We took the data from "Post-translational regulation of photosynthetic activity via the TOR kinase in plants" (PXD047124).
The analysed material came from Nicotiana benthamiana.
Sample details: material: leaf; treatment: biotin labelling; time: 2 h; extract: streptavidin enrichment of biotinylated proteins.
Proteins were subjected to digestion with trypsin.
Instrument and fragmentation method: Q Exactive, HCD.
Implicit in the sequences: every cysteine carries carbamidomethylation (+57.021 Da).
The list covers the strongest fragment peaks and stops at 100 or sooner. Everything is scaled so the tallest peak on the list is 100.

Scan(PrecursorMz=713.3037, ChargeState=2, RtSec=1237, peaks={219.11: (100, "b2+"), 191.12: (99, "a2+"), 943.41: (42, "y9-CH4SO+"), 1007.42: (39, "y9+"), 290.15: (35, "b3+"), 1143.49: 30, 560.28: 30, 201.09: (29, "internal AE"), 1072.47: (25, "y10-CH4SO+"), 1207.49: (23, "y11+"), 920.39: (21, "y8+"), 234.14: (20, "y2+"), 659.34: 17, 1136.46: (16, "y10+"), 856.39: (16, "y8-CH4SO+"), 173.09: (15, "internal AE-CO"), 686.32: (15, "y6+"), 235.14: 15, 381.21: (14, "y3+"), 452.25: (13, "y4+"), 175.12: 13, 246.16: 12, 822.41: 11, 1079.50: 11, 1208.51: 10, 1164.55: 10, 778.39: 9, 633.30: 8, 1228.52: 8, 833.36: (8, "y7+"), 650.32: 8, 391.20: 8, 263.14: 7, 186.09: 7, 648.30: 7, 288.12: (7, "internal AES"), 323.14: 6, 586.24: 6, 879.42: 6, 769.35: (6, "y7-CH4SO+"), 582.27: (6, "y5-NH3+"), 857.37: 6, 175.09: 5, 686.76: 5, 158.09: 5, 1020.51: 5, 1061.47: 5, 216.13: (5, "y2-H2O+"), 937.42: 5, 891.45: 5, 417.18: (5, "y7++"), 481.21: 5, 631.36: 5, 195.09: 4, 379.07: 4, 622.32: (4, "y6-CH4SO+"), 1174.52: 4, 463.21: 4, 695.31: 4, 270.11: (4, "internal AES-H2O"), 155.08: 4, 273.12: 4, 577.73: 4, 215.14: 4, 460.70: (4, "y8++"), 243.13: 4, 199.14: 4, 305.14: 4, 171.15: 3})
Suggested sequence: AFAESSM[Oxidation]SM[Oxidation]AFSK (almost certain)
Mass error: -1.7 ppm | Cleavages seen: 9 of 12 | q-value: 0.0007 | Precursor neutral mass: 1424.593 Da | Residues the ladder does not order: A1-F2, S8-M9, S12-K13